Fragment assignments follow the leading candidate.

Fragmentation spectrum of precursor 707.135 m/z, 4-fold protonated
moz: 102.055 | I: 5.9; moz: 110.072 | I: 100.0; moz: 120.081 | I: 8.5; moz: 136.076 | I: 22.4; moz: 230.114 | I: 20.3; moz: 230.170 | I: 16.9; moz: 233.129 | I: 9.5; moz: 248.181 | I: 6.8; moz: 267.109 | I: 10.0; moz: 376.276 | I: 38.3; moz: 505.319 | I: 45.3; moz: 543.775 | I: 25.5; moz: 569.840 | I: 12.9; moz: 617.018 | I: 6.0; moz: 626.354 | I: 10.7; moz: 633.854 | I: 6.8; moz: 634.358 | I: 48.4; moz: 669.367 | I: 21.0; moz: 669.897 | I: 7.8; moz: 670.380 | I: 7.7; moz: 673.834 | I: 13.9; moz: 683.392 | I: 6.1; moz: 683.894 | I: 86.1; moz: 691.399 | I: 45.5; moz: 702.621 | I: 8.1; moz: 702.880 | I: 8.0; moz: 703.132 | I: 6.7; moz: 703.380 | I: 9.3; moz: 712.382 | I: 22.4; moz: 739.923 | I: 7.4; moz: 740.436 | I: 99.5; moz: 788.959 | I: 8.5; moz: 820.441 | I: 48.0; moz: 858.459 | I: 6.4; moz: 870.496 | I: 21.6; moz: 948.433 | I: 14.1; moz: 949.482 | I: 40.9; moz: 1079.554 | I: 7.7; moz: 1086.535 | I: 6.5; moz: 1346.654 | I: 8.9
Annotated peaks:
m/z 376.276: y1 +K[+229.1629]
m/z 505.319: y2 +E
m/z 691.399: y3 +W
m/z 820.441: y4 +E
m/z 949.482: y5 +E
m/z 1086.535: y6 +H
m/z 543.775: y6++
m/z 1346.654: y8 +PY
m/z 673.834: y8++
m/z 569.840: b5++
m/z 634.358: b6++ +E
m/z 683.894: b7++ +V
m/z 740.436: b8++ +I
m/z 788.959: b9++ +P
m/z 870.496: b10++ +Y
m/z 626.354: b11+++ +H
m/z 669.367: b12+++ +E
m/z 712.382: b13+++ +E
m/z 702.880: precursor-NH3++++
m/z 267.109: HE internal
m/z 102.055: E immonium
m/z 110.072: H immonium
m/z 120.081: F immonium
m/z 136.076: Y immonium
m/z 230.170: whole tag
m/z 703.132: precursor-NH3++++ isotope
m/z 703.380: precursor-NH3++++ 2nd isotope
Likeliest peptide: [+229.1629]-K[+229.1629]FFQEEVIPYHEEWEK[+229.1629] - 99%
PTMs: a TMT 6/10/11-plex tag on the N-terminus, a TMT 6/10/11-plex tag on K1 and a TMT 6/10/11-plex tag on K16; Monoisotopic mass: 2824.5045 Da; Cleavages seen: 11 of 15; Source protein: Long-chain specific acyl-CoA dehydrogenase, mitochondrial (Acadl, P15650); Taxon: Rattus norvegicus; Observed mass: 2824.511 Da; Order not fixed by the main ion series: K1-E5

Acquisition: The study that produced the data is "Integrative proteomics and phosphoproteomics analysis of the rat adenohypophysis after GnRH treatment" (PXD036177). The sample was prepared from Rattus norvegicus. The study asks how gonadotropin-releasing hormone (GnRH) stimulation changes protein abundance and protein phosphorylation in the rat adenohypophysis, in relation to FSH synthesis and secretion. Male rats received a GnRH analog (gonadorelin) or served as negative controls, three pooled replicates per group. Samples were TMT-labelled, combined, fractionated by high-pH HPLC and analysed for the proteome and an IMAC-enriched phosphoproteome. Sample details: material: adenohypophysis; multiplexed conditions: negative control and GnRH (gonadorelin) treated. The protease here was trypsin. Spectra were recorded on Q Exactive HF using HCD fragmentation.